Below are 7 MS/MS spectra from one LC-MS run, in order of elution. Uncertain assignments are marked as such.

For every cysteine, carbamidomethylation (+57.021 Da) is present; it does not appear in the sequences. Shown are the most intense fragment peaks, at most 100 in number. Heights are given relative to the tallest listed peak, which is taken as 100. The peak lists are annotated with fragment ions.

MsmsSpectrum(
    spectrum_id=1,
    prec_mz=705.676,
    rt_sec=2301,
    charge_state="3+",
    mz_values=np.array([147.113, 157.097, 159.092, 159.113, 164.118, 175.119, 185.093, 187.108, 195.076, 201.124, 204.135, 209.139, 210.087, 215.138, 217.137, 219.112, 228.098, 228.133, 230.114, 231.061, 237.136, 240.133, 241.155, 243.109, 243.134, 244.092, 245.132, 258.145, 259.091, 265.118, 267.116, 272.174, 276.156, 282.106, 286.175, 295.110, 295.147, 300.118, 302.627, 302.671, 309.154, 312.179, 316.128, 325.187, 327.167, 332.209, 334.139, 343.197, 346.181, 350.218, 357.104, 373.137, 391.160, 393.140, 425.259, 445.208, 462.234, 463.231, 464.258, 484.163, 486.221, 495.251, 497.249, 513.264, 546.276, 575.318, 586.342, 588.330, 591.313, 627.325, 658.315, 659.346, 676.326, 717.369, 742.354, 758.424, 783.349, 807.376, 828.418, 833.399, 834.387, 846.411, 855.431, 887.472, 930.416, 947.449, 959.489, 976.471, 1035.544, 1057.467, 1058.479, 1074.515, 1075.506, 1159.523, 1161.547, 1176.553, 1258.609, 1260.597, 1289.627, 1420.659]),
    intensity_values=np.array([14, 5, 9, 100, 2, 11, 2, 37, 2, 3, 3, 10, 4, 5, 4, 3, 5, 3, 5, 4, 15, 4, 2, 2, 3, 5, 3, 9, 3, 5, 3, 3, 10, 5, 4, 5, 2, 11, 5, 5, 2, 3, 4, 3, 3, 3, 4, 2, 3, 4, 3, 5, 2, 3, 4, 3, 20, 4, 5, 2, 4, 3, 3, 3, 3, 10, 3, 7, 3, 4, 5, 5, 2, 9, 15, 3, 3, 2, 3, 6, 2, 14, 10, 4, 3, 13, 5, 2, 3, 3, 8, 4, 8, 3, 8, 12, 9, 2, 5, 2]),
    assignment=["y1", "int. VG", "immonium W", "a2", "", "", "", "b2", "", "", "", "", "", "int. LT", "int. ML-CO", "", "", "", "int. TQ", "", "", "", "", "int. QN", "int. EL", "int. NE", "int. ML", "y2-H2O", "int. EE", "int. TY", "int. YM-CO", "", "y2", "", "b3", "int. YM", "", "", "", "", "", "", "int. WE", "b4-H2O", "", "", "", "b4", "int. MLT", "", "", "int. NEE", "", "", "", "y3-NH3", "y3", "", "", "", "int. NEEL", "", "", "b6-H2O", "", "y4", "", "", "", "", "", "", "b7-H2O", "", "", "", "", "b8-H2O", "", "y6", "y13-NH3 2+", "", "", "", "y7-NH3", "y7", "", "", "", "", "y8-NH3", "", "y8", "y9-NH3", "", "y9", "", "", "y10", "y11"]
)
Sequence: SVVGSTYMLTQNEELWEK via the M+1 peak
Posterior probability: 99%
Also possible: none in contention

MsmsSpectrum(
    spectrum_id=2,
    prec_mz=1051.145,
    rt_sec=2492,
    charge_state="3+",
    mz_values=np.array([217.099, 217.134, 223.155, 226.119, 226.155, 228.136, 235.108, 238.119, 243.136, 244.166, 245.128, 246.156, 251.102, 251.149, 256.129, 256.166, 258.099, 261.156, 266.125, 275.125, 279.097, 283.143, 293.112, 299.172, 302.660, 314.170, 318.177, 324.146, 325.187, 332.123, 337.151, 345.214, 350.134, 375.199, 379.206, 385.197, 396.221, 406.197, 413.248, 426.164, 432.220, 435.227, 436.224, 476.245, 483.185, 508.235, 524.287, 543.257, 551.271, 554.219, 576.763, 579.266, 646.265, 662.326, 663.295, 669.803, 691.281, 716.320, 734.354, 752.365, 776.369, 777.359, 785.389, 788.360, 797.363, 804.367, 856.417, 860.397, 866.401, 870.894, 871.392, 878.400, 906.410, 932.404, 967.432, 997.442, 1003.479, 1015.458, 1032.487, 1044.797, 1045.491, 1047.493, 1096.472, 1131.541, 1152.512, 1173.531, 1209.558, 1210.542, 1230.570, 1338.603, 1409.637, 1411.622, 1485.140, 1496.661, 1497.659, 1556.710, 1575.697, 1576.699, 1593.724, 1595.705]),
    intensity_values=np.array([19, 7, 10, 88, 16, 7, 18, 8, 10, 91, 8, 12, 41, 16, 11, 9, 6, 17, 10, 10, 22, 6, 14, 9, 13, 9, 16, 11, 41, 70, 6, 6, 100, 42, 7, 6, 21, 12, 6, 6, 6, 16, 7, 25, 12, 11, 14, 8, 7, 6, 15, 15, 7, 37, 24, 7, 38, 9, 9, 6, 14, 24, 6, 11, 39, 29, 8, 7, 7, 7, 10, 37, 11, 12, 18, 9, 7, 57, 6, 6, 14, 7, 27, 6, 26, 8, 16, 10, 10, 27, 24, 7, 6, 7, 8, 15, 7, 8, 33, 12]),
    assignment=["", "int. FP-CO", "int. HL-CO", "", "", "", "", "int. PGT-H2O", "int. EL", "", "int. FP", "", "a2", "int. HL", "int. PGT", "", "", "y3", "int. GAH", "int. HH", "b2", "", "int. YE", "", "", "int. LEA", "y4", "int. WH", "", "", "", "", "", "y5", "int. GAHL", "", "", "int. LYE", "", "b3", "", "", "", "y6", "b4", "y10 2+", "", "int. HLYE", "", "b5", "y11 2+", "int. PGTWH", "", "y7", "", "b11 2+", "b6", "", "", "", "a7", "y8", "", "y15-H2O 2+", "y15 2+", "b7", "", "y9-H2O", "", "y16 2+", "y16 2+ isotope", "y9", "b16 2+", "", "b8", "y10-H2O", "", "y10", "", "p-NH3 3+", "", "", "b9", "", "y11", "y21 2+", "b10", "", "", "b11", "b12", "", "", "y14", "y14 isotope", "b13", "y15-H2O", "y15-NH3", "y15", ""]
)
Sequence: DYFGAHLYELEAFPGTWHHTDWTGGGGK via the M+2 peak
Posterior probability: 99%
Also possible: none in contention

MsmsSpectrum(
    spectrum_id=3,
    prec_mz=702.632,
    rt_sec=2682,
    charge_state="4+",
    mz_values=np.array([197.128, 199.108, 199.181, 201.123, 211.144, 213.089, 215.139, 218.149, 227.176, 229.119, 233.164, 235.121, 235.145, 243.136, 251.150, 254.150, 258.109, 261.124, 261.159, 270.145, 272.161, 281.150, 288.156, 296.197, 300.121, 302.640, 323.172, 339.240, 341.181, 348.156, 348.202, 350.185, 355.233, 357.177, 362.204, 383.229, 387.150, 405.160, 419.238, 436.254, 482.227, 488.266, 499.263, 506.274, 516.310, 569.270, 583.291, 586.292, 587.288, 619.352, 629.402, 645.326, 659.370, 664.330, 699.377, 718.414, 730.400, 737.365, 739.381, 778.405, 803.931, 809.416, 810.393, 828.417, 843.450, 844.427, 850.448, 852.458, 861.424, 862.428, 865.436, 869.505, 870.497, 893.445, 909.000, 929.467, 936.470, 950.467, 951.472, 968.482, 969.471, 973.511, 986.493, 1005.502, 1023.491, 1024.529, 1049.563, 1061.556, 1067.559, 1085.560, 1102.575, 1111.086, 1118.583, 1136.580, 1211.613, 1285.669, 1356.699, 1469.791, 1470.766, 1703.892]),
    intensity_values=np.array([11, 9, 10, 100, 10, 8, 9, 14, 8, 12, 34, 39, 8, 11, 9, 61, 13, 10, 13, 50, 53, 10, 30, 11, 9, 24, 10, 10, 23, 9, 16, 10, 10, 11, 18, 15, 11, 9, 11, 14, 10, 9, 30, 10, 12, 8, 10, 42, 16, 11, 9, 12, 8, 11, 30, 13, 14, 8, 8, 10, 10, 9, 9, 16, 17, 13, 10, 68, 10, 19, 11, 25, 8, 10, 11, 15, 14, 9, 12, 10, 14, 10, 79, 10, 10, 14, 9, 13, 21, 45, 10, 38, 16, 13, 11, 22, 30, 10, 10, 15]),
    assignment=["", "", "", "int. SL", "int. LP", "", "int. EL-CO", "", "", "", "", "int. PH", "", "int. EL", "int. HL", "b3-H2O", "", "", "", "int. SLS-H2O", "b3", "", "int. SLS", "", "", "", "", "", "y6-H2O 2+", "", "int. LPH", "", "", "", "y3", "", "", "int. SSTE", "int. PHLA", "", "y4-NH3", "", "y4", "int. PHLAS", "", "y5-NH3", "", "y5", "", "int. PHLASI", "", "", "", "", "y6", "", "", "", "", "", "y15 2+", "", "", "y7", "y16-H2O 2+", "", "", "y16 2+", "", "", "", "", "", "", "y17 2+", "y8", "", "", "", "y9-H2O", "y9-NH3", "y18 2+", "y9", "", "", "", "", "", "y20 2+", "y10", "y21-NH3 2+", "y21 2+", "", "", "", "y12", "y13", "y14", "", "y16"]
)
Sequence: IASLSLSSTELPHLASIVGTELSHNTK via the M+2 peak
Posterior probability: 98%
Also possible: none in contention

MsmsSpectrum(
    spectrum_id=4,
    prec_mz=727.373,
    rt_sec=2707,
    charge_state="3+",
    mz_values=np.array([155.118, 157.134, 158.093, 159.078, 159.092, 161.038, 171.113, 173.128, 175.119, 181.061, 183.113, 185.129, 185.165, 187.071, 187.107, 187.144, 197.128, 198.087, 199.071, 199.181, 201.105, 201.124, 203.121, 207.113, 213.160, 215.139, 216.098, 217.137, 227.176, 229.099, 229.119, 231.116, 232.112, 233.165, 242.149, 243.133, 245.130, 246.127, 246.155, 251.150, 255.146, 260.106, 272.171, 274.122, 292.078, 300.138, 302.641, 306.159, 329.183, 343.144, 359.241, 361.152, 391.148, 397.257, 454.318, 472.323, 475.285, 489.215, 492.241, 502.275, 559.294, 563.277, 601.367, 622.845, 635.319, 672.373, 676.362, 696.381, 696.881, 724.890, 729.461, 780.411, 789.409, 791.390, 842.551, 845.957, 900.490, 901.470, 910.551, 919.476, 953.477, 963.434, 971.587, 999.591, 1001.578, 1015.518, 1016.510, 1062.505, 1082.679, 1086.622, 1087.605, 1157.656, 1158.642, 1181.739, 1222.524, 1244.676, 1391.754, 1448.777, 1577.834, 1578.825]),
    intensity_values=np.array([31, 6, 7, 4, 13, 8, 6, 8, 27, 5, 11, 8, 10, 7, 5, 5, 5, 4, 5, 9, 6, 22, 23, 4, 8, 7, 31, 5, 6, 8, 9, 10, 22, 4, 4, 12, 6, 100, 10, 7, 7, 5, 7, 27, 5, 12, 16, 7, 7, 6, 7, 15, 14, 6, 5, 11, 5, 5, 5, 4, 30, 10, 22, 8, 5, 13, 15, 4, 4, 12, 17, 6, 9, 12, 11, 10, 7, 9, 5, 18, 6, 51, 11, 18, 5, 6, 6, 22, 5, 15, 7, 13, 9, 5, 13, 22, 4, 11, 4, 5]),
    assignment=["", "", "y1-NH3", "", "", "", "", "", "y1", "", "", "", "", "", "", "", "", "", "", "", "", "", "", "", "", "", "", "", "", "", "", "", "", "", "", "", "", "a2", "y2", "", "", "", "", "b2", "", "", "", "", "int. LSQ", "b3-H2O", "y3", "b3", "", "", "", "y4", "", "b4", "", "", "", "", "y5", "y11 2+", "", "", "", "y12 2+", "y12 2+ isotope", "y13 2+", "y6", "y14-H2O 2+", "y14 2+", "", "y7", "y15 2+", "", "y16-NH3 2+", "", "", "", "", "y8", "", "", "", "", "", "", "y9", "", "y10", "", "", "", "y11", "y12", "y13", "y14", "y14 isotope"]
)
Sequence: CLSQLEGFSADELKELIAR via the M+1 peak
Posterior probability: 99%
Also possible: none in contention

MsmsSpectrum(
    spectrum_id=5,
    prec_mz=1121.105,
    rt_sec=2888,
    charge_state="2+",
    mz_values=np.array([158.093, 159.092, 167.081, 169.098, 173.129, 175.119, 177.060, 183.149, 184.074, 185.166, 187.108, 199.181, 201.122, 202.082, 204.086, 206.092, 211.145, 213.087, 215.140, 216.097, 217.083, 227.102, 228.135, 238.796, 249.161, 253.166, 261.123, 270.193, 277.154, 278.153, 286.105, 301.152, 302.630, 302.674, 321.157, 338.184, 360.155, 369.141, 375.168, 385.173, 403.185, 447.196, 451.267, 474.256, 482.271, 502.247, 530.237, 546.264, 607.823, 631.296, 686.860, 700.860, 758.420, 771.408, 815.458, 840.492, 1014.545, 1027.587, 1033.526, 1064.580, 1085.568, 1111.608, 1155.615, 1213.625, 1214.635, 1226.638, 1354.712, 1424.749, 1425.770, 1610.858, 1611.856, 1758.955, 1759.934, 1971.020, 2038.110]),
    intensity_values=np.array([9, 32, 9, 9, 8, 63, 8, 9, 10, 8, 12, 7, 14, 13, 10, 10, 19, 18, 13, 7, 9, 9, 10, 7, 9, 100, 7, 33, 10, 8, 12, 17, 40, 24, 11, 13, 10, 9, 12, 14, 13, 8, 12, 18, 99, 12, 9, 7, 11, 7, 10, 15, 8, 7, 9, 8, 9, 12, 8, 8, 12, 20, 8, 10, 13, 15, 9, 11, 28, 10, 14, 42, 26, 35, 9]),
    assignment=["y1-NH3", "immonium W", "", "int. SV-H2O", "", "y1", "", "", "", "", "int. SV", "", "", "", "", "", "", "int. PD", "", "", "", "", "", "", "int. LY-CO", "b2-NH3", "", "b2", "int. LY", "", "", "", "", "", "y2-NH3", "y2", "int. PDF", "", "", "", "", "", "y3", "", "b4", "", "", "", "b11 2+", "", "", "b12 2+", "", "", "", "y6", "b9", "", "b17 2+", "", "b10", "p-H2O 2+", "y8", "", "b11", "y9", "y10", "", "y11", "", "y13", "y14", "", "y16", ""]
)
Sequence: LRPDFSVAQAQ[Deamidated]WLYLLYR via the M+1 peak
Posterior probability: 85%
Also possible: none in contention

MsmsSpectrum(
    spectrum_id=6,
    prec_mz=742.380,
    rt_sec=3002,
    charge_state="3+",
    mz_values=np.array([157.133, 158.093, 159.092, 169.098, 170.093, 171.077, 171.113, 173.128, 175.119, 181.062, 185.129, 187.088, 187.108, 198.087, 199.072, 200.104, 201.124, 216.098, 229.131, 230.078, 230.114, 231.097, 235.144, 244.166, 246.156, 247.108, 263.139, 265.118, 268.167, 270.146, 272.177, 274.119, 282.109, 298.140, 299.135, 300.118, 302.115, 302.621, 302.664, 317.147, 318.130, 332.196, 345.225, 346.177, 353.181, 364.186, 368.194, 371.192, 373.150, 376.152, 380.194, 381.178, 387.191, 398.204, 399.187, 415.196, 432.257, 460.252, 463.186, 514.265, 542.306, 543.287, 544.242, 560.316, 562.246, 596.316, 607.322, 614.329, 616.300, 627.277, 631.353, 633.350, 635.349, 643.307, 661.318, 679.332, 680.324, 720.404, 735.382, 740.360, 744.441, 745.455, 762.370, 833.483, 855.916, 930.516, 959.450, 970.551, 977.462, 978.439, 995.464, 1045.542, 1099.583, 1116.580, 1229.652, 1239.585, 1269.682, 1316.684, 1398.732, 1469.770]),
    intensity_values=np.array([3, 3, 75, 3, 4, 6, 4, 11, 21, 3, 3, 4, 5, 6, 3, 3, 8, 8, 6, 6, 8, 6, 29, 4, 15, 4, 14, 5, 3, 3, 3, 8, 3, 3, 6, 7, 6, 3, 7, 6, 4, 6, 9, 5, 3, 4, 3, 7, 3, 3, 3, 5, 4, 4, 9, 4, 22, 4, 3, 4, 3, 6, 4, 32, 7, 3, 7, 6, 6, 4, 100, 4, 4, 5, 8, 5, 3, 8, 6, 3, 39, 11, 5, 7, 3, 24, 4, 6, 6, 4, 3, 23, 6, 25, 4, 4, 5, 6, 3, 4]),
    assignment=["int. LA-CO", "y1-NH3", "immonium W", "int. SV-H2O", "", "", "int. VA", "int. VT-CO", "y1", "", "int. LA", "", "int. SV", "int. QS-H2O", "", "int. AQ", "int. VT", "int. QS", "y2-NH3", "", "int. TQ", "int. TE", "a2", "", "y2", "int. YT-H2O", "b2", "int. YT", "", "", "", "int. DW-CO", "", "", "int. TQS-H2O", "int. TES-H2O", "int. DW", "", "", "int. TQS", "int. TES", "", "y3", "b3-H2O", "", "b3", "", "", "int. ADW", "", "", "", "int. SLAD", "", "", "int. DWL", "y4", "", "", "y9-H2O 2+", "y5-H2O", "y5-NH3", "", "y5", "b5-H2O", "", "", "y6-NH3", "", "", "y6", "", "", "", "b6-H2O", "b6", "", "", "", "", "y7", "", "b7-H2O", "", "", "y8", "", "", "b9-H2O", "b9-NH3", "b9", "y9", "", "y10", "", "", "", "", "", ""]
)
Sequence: VYTESVTQSLADWLAQSVAR via the M+1 peak
Posterior probability: 99%
Also possible: none in contention

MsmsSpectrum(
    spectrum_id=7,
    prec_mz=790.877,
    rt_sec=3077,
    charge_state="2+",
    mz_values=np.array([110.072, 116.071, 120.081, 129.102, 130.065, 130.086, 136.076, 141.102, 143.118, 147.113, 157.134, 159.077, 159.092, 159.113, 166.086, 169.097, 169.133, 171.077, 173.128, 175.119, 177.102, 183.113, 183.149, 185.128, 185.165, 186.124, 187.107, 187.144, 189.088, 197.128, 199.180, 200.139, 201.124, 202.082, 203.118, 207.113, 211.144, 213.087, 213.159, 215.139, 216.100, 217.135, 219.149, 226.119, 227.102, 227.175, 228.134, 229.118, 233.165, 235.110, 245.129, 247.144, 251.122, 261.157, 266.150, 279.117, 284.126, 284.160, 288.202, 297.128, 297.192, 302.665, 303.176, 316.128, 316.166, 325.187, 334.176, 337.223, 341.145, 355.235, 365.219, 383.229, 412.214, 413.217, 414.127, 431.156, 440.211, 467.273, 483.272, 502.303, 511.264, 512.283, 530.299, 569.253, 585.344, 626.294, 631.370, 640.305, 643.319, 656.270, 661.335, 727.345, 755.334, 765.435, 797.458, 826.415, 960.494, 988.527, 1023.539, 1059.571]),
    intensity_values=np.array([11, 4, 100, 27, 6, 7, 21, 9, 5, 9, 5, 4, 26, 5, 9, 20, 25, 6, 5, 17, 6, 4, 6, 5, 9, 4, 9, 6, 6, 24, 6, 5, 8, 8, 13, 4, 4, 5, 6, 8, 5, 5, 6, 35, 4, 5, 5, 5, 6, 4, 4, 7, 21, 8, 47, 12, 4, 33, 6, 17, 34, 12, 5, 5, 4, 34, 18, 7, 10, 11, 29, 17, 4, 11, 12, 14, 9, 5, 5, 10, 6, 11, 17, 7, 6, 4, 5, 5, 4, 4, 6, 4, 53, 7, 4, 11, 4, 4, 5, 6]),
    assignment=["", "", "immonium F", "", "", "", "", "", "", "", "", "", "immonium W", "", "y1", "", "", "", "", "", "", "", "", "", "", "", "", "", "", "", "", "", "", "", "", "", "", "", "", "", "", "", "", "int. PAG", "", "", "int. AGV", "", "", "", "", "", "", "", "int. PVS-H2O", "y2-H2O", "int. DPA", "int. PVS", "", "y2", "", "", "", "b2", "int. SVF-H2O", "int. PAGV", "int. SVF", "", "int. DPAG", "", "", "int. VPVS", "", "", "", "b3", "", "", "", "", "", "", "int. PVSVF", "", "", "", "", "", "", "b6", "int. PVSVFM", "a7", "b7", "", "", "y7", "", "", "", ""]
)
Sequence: WEDPAGVPVSVFMF
Posterior probability: 75%
Also possible: none in contention

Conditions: The sample originates from Echinococcus multilocularis. Conditions of this sample: material: metacestode vesicle tissue; method: nanoLC C18, Q Exactive, data-dependent label-free. Digestion enzyme: trypsin. These are HCD spectra.